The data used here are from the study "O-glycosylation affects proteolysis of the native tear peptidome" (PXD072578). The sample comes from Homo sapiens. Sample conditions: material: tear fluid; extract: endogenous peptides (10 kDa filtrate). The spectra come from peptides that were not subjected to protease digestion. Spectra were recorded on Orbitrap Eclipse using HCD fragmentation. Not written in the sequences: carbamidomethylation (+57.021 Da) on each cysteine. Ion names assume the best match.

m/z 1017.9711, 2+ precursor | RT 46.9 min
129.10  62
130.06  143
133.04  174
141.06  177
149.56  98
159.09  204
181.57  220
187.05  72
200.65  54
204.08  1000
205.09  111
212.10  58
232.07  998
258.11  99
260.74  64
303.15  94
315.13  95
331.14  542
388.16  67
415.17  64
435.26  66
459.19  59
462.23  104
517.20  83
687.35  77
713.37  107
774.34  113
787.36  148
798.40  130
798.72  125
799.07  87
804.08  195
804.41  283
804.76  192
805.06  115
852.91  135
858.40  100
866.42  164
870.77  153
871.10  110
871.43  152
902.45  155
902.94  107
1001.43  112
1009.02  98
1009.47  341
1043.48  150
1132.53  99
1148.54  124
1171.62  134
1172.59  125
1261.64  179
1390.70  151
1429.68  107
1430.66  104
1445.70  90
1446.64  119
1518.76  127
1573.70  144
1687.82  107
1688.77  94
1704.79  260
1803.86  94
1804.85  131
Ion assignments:
* 462.23 = y4
* 1148.54 = y9
* 1261.64 = y10
* 1390.70 = y11
* 1518.76 = y12
* 1704.79 = y14
* 852.91 = y14++
* 1803.86 = y15
* 902.45 = y15++
* 232.07 = b2
* 331.14 = b3
* 388.16 = b4
* 517.20 = b5
* 1043.48 = b9
* 1573.70 = b13
* 787.36 = b13++
* 1687.82 = y14-NH3
* 133.04 = a1
* 204.08 = a2
* 303.15 = a3
* 1009.47 = prec-NH3++
* 258.11 = internal EQ
* 159.09 = immonium W
Top candidate: CAVGEQELRKCNQWSGL
Posterior probability: 99%
Precursor error: -6.6 ppm | Intensity explained: 53% | Cleavages seen: 9 of 16 | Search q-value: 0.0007 | Protein: Lactotransferrin (LTF, P02788) | Position in protein: 367-383 | Species: Homo sapiens | Measured neutral mass: 2033.928 Da | Residues the ladder does not order: C1-A2, K10-Q13, W14-L17